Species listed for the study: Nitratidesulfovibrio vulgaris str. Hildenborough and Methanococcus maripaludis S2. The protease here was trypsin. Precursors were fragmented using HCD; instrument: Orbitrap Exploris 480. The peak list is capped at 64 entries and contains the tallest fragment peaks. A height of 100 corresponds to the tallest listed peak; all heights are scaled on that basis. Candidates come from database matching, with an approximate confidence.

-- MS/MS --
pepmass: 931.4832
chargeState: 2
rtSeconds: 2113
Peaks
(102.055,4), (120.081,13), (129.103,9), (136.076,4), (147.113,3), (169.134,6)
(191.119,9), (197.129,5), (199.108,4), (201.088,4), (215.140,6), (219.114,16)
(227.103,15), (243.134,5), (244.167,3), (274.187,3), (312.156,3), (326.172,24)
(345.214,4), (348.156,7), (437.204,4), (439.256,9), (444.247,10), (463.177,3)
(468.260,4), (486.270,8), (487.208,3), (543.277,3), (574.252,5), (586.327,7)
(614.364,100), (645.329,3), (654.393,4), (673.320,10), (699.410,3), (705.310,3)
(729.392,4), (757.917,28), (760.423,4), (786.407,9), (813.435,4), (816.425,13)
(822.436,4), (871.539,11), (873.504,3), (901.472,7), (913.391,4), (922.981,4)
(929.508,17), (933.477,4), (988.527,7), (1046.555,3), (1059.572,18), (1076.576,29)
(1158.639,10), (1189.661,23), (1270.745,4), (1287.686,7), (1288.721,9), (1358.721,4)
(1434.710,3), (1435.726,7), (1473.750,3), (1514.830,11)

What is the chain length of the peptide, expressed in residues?
16 residues in total.

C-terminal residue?
Lysine, i.e. K.

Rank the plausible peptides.
  FAEPEVLFLSDPRVDK (highly likely, 90%)

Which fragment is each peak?
614.364 y5; 1076.576 y9; 757.917 y13²⁺; 326.172 int PEV; 1189.661 y10; 929.508 y8; 219.114 b2; 227.103 int EP; 816.425 y7; 120.081 immonium F; 1514.830 y13; 673.320 b6; 1288.721 y11; 191.119 a2; 439.256 int PEVL; 129.103 y1-H2O; 786.407 b7; 348.156 b3; 586.327 y10-H2O²⁺; 574.252 b5; 468.260 int DPRV; 199.108 int EP-CO; 102.055 immonium E; 822.436 y14²⁺; 933.477 b8; 813.435 y14-H2O²⁺; 729.392 y6; 201.088 int AE; 922.981 parent-NH3²⁺; 147.113 y1; 699.410 int PEVLFL; 645.329 a6; 1046.555 b9
Likely co-fragmented peptide: ELFDAEVADINTSITPK (2+), giving 243.134 b2; 244.167 y2; 345.214 y3; 705.310 b6; 760.423 y7; 873.504 y8; 988.527 y9; 1059.572 y10; 1158.639 y11; 1287.686 y12; 1358.721 y13; 1473.750 y14